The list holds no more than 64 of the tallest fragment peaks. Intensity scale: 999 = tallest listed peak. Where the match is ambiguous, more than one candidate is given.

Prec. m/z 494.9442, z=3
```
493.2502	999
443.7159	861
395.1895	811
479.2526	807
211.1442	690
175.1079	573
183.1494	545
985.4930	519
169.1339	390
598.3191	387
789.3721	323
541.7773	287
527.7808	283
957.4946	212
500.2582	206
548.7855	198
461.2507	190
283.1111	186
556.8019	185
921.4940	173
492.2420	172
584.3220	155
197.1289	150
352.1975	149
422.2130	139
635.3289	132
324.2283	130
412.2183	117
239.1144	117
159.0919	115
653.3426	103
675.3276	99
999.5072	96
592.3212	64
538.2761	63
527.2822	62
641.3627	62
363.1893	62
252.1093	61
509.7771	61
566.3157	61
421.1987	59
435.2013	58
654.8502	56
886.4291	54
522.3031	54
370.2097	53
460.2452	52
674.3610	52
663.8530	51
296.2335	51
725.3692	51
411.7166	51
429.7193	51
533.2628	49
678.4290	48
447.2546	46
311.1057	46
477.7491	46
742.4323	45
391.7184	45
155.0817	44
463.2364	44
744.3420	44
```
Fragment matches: 169.1339: int. PV-CO, 175.1079: y2, 183.1494: int. PL-CO, 197.1289: int. PV, 211.1442: int. PL, 252.1093: int. HN, 283.1111: a2, 311.1057: b2, 324.2283: int. PLI, 395.1895: b6++, 435.2013: b7-NH3++, 443.7159: b7++, 493.2502: b8++, 533.2628: b9-NH3++, 541.7773: b9++, 598.3191: b10++, 675.3276: b5, 725.3692: b6-CH4SO, 789.3721: b6, 886.4291: b7, 921.4940: b8-CH4SO, 957.4946: a8, 985.4930: b8
Best match: M[Oxidation]YKVHNPVPLIVG
Posterior probability: 0.99
Mods: oxidation on M1
Intensity explained: 63%
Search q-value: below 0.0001
Species: Mus musculus
Order taken from the database: M1-Y2, K3-H5, V12-G13

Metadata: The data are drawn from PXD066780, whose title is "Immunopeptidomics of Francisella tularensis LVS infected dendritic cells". The study identifies MHC class II peptides from Francisella tularensis presented by mouse bone marrow-derived dendritic cells infected with the LVS strain or its dsbA deletion mutant, with lipopolysaccharide-stimulated uninfected cells as controls. It also compares the proteomes of in vitro cultured LVS and LVS dsbA mutant bacteria by label-free quantitation. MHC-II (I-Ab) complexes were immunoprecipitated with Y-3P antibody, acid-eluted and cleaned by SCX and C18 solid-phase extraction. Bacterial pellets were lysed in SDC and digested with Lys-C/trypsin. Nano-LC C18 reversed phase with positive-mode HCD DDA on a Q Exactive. The spectra come from peptides that were not subjected to protease digestion. Note that the instrument was Q Exactive.